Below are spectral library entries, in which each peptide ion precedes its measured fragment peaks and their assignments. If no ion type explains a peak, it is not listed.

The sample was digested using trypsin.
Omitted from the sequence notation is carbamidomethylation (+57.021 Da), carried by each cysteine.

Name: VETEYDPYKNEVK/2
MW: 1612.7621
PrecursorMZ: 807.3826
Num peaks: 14
441.190 2 b4-H2O+
459.205 1 b4+
509.183 1 internal TEYD
642.806 1 y10++
693.322 6 y11++
737.289 2 b6+
757.852 1 y12++
877.475 4 y7+
992.499 2 y8+
1155.563 3 y9+
1368.585 2 b11+
1496.676 2 y12-H2O+
1514.690 3 y12+
1613.760 100 p+
Reliability: very high, 99%